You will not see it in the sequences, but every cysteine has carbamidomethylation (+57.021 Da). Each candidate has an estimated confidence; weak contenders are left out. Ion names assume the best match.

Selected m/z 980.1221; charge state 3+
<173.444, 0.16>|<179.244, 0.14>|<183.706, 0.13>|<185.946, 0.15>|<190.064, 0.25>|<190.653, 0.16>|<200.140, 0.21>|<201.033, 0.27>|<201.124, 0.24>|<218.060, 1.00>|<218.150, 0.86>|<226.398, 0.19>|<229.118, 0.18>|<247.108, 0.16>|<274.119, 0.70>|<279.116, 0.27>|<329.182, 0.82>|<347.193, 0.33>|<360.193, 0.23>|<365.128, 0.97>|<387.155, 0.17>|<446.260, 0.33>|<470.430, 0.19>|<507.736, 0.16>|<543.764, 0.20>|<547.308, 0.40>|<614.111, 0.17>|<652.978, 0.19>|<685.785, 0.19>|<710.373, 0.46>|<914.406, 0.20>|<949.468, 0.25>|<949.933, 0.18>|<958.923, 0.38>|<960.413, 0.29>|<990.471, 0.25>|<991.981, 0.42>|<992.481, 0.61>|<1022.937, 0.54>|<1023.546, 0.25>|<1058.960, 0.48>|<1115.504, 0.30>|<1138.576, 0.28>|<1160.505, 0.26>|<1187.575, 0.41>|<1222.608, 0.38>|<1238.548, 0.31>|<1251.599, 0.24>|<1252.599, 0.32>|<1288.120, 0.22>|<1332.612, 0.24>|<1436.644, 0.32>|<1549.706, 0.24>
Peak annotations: 218.150 is y_2 +AK | 347.193 is y_3 +E | 446.260 is y_4 +V | 547.308 is y_5 +T | 710.373 is y_6 +Y | 1023.546 is y_9 +EAL | 991.981 is y_18²⁺ | 218.060 is b_2 +GC | 365.128 is b_3 +F | 1022.937 is b_18²⁺ | 200.140 is y_2-H2O | 201.124 is y_2-NH3 | 329.182 is y_3-H2O | 1238.548 is b_22-NH3²⁺ | 190.064 is a_2 | 229.118 is VE internal | 279.116 is FM internal | 992.481 is y_18²⁺ M+1
First choice: GCFMANFKPNRGDYAADEALYTVEAK (0.90)
Molecular formula: C129H192N34O41S2
Intensity explained: 49%
Bond coverage: 10 of 25
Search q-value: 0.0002
Source protein: GldK (gldK, A5FIS8)
Position in protein: 342-367
Species: Flavobacterium johnsoniae
Order not shown by the fragments: G1-C2, M4-K8, P9-D17, A19-L20, A25-K26

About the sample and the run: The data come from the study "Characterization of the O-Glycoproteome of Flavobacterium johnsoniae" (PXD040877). Sample from Flavobacterium johnsoniae UW101. Recorded for this sample: strain: UW101; extract: SDS-PAGE gel bands, trypsin digest. Digestion protease: trypsin. For these measurements the instrument was Orbitrap Fusion Lumos.